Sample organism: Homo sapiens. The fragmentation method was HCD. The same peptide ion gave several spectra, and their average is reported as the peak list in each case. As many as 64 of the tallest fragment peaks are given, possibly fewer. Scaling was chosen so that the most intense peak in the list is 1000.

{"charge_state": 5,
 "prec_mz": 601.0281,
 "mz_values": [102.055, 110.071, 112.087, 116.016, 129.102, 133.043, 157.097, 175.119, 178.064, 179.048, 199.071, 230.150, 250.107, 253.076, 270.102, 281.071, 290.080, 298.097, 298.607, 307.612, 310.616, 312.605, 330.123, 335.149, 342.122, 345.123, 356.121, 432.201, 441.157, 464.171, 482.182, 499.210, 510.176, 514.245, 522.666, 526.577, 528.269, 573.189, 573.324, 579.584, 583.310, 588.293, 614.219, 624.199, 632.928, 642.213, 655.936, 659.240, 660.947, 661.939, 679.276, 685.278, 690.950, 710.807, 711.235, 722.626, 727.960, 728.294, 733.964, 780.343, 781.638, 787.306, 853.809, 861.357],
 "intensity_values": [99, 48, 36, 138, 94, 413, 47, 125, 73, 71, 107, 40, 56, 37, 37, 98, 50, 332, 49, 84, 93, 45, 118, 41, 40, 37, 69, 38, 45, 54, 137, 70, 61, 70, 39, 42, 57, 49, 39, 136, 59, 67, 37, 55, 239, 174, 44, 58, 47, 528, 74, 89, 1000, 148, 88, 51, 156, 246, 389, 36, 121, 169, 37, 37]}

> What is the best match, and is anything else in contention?
C[Carbamidomethyl]HPSC[Carbamidomethyl]C[Carbamidomethyl]ESSC[Carbamidomethyl]C[Carbamidomethyl]RPC[Carbamidomethyl]C[Carbamidomethyl]C[Carbamidomethyl]VRPVC[Carbamidomethyl]GR
Conf.: high

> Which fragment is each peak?
102.055	immonium E
110.071	immonium H
112.087	immonium R-NH3
133.043	a1
175.119	y1
270.102	a2
290.080	C[Carbamidomethyl]E internal
298.097	b2
312.605	b5-H2O^2
345.123	PSC[Carbamidomethyl] internal
464.171	b4-H2O
482.182	b4
579.584	y13^3
588.293	y5
614.219	a5
624.199	b5-H2O
632.928	y14^3
642.213	b5
661.939	y15^3
690.950	y16^3
710.807	y11^2
733.964	y17^3
780.343	y12-NH3^2
787.306	y18^3

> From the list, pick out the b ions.
b2, b4 and b5.

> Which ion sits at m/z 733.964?
The ion at m/z 733.964 is y17^3, corresponding to the last 17 residues (ESSCCRPCCCVRPVCGR), charge 3+.

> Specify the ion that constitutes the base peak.
Ion: y16^3. m/z: 690.950. Corresponds to the last 16 residues (SSCCRPCCCVRPVCGR), charge 3+.

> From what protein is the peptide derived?
Keratin-associated protein 4-5 (KRTAP4-5, Q9BYR2), residues 131 to 153.